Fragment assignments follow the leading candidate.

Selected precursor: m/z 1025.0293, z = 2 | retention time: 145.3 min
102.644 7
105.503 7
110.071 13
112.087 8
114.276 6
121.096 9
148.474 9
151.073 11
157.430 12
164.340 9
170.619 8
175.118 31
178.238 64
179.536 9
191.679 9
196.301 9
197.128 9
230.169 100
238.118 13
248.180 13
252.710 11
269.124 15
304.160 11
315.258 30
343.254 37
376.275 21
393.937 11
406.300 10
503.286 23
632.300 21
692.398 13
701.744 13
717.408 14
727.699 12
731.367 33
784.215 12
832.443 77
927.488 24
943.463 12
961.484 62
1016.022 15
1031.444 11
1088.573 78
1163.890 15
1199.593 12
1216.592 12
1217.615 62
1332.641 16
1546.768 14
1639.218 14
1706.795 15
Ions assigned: 175.118: y(1) +R; 304.160: y(2) +E; 1088.573: y(10); 1217.615: y(11) +E; 1332.641: y(12) +D; 1546.768: y(14) +TL; 1706.795: y(15) +C[Carbamidomethyl]; 343.254: b(1) +[TMT6plex]-L; 503.286: b(2) +C[Carbamidomethyl]; 717.408: b(4) +TL; 832.443: b(5) +D; 961.484: b(6) +E; 1216.592: b(9) +PAS; 632.300: y(5)-NH3; 1199.593: y(11)-H2O; 943.463: b(6)-H2O; 315.258: a(1); 1016.022: precursor-H2O++; 112.087: imm. R-NH3; 230.169: intact tag
Potential peptides:
1. [TMT6plex]-LC[Carbamidomethyl]TLDEPASLATMIER (confident, 99%)
Calculated mass: 2048.0485 Da; Mass error: -2.2 ppm; Share of listed intensity explained: 60%; Backbone bonds with an ion: 8 of 15; From protein: NIF3-like protein 1 (NIF3L1, A0ABI7ZZB8); Position in protein: 252-267; Protein's organism: Felis catus; Precursor neutral mass: 2048.044 Da

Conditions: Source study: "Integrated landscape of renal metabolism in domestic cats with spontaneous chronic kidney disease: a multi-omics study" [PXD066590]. The biological material was derived from Felis catus. Conditions of this sample: material: kidney cortex. Proteins were proteolysed with trypsin. The experiment used Orbitrap Fusion Lumos as its mass spectrometer.